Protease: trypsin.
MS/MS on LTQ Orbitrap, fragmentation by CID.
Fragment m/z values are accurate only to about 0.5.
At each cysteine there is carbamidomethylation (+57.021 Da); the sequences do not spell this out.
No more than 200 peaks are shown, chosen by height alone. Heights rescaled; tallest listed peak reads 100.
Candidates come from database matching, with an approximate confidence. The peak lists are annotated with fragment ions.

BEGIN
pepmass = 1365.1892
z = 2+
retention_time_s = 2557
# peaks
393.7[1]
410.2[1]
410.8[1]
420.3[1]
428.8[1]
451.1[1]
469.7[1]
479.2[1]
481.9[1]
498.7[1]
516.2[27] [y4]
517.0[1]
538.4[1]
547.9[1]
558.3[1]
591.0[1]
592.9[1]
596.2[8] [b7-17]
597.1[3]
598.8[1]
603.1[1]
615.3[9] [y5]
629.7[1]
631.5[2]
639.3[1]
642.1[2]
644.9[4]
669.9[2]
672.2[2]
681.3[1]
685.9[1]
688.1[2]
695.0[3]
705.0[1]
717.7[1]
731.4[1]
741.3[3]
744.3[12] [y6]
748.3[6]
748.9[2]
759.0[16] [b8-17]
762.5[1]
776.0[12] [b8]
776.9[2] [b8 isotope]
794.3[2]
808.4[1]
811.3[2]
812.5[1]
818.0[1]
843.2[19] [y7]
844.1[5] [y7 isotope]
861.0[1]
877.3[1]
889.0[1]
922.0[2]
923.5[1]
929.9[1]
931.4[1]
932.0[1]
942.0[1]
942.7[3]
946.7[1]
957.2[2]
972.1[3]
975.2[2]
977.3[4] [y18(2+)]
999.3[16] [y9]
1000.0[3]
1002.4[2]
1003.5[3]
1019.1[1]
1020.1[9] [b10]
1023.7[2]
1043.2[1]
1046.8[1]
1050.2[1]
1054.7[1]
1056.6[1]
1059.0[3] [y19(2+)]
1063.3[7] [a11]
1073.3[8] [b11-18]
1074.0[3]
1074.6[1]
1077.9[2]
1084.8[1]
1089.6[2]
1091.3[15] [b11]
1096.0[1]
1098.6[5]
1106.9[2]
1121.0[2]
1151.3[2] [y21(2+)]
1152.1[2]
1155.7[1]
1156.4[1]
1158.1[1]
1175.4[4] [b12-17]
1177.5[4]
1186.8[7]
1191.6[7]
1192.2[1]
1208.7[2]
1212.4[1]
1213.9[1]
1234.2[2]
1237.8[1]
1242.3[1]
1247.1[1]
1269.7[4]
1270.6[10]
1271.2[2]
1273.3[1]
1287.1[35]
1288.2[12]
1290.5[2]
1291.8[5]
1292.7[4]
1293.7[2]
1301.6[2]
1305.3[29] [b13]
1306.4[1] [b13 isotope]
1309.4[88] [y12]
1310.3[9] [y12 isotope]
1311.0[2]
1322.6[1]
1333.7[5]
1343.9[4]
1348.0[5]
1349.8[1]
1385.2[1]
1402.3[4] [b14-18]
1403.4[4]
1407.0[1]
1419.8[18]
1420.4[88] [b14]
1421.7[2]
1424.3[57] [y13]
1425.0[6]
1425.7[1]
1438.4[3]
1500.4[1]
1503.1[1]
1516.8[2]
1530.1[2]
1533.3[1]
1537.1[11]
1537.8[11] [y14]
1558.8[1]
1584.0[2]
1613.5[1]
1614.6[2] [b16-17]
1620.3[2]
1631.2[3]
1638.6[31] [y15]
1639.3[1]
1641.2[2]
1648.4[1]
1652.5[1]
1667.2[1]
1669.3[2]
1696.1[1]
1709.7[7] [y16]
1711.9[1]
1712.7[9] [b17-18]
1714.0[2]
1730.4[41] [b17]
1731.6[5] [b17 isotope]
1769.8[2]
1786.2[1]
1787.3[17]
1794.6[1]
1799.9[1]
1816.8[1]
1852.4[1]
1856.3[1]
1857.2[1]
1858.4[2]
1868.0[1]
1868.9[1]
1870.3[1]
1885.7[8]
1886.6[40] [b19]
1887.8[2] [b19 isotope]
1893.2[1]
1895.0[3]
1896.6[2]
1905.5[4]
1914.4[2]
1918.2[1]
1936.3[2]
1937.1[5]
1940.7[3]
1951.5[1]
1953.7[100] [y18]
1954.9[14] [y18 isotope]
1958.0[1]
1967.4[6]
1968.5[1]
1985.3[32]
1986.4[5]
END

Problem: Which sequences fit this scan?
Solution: AGVEAANYPFATIDPNVGVVEVPDER
Posterior probability: 99%

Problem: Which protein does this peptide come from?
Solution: Ribosome-binding ATPase YchF (ychF, A0A2T5IIE0), residues 25 to 50.

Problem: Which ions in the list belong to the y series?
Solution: y4, y5, y6, y7, y9, y12, y13, y14, y15, y16, y18, y19 and y21.

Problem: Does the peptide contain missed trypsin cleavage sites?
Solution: It has none.